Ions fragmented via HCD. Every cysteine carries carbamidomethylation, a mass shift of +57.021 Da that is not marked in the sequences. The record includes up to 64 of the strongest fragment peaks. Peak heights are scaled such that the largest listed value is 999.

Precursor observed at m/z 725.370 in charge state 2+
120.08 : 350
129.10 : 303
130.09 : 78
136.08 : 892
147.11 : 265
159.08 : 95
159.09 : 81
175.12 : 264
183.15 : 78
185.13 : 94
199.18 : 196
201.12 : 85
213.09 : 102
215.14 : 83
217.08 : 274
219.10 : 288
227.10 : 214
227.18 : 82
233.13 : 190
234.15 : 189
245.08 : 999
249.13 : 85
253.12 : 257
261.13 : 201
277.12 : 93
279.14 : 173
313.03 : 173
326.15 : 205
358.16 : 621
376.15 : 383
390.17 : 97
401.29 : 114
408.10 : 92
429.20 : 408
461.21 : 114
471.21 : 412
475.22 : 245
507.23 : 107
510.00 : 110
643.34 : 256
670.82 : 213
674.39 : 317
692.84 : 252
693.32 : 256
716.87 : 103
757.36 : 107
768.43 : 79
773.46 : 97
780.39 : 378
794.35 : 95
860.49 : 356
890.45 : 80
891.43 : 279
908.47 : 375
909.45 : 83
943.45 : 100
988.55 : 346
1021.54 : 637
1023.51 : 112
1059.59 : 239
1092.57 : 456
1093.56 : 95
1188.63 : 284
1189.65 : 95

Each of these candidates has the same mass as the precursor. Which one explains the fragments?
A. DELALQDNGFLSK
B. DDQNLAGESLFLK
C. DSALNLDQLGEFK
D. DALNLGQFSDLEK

A
The b and y ion matches total 8 for A, 1 for B, 1 for C and 1 for D.

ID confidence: 99%
Fragment annotation: 147.11 (y1); 234.15 (y2); 780.39 (y7); 1021.54 (y9); 1092.57 (y10); 245.08 (b2); 358.16 (b3); 429.20 (b4); 129.10 (y1-H2O); 130.09 (y1-NH3); 890.45 (y8-H2O); 891.43 (y8-NH3); 1188.63 (y11-NH3); 217.08 (a2); 120.08 (imm. F)